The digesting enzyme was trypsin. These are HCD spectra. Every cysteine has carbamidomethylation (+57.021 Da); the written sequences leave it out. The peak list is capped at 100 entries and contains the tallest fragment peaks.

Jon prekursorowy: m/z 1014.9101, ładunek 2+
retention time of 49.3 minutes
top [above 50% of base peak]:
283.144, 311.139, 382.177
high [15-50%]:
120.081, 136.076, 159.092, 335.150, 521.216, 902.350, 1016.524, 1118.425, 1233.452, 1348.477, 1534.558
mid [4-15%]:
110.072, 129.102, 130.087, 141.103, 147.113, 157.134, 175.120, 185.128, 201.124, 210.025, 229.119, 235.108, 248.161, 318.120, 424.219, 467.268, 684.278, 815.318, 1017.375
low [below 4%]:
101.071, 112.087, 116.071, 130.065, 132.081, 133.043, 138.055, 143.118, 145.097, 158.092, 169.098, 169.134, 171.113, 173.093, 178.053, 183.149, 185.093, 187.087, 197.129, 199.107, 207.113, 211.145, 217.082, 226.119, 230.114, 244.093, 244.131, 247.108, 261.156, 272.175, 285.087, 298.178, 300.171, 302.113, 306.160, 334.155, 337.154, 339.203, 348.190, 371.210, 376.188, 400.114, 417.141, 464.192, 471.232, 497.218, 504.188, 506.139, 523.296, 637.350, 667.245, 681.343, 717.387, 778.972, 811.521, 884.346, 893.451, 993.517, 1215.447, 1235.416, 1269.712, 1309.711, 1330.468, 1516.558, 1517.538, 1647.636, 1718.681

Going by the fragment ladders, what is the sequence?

The 2+ precursor at m/z 1014.9101 corresponds to a neutral mass of 2027.806 Da.

y series, reading in from the C-terminus, initial value water plus a proton (19.018):
y1 175.120: +156.102 = R
y2 335.150: +160.030 = C(+57.02)
y3 464.192: +129.042 = E
y4 521.216: +57.024 = G
y5 684.278: +163.062 = Y
y6 815.318: +131.040 = M
y7 902.350: +87.032 = S
y8 1017.375: +115.025 = D
y9 1118.425: +101.050 = T
y10 1233.452: +115.027 = D
y11 1348.477: +115.025 = D
y12 1534.558: +186.081 = W
y13 1647.636: +113.078 = L/I
y14 1718.681: +71.045 = A
Step from the last y ion to MH+: 310.13 = possibly F + Y (order not shown)

From the N-terminus, the b series, with one proton (1.007) as its origin:
b2 311.139: +310.132 = possibly F + Y (order not shown)
b3 382.177: +71.038 = A
b5 681.343: +299.166 = possibly L/I + W (order not shown)

Reading, N- to C-terminus: <gap 310.132>ALWDDTDSMYGECR (unresolved stretches are given as masses). Each L may be isoleucine.

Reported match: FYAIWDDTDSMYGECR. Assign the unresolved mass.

310.132: FY, 310.132 by calculation
Total: 2027.803 Da calculated, 2027.806 Da from the precursor.

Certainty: 0.99
Fragment matches:
175.12: y1
335.15: y2
464.19: y3
521.22: y4
684.28: y5
815.32: y6
902.35: y7
1017.38: y8
1118.43: y9
1233.45: y10
1348.48: y11
1534.56: y12
1647.64: y13
1718.68: y14
311.14: b2
382.18: b3
681.34: b5
158.09: y1-NH3
318.12: y2-NH3
504.19: y4-NH3
667.25: y5-NH3
884.35: y7-H2O
1215.45: y10-H2O
1330.47: y11-H2O
1516.56: y12-H2O
1517.54: y12-NH3
283.14: a2
157.13: int AI-CO
185.13: int AI
207.11: int YA-CO
217.08: int DT
235.11: int YA
272.18: int IW-CO
300.17: int IW
302.11: int WD
348.19: int YAI
371.21: int AIW
417.14: int WDD
112.09: imm R-NH3
120.08: imm F
133.04: imm C(cam)
136.08: imm Y
159.09: imm W